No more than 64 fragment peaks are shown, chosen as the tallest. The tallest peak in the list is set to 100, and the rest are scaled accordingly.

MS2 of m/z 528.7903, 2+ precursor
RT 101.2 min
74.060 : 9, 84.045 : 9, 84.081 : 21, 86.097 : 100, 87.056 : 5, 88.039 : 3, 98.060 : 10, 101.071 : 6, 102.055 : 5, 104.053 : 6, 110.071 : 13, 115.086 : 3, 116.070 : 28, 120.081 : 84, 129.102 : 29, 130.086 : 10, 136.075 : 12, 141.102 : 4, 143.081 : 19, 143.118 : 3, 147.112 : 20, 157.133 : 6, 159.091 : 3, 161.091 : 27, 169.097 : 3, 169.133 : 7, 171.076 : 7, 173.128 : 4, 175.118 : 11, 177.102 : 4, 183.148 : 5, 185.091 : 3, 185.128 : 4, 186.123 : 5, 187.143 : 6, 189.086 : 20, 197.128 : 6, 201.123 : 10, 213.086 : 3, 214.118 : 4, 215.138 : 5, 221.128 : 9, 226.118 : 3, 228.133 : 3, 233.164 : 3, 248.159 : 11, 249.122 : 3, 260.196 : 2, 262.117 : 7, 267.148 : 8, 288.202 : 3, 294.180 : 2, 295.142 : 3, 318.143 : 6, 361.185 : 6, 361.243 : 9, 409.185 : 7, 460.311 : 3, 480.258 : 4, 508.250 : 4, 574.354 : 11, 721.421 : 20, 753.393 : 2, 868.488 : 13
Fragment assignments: 147.112 is y1, 248.159 is y2, 361.243 is y3, 460.311 is y4, 574.354 is y5, 721.421 is y6, 868.488 is y7, 189.086 is b2, 129.102 is y1-H2O, 130.086 is y1-NH3, 171.076 is b2-H2O, 318.143 is b3-H2O, 161.091 is a2, 186.123 is internal NV-CO, 187.143 is internal LT-CO, 197.128 is internal LT-H2O, 214.118 is internal NV, 215.138 is internal LT, 221.128 is internal TF-CO, 249.122 is internal TF, 262.117 is internal FN, 267.148 is internal FF-CO, 295.142 is internal FF, 361.185 is internal FNV, 409.185 is internal FFN, 508.250 is internal FFNV, 74.060 is imm(T), 84.081 is imm(K-NH3), 86.097 is imm(L/I), 87.056 is imm(N), 120.081 is imm(F)
Best match: STFFNVLTK [near certain]
Modified residues: none; Formula: C50H77N11O14; Backbone bonds with an ion: 7 of 8; Precursor neutral mass: 1055.566 Da

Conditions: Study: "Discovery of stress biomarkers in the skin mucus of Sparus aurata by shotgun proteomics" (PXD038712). The sample derives from Sparus aurata. Sample details: material: skin mucus; treatment: hypoxia. Digestion enzyme: trypsin. The peptides were measured on Q Exactive.